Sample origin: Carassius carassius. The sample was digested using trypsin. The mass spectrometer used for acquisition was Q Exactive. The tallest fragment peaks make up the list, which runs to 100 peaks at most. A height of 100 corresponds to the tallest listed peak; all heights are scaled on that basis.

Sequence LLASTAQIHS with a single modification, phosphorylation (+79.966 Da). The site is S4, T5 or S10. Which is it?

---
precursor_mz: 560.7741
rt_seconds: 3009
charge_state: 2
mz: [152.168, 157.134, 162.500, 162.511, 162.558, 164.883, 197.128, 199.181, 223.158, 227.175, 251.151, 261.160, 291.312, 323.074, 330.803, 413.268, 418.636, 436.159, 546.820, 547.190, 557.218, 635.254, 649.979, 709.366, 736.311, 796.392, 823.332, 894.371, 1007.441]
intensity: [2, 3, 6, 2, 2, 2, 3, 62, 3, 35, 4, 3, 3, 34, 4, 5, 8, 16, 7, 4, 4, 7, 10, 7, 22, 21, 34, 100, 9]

y2+ at 323.074, y3+ at 436.159 and y5+ at 635.254 can be explained by S10 but not by T5. Fits S10, not S4: y2+ at 323.074, y3+ at 436.159 and y5+ at 635.254. It is on S10, making the peptide LLASTAQIHS(ph).

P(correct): 99%
Peaks accounted for: {"199.181": "a2+", "227.175": "b2+", "251.151": "IH internal", "323.074": "y2+", "436.159": "y3+", "547.190": "y4-NH3+", "635.254": "y5+", "796.392": "y8-H3PO4+", "823.332": "y7+", "894.371": "y8+"}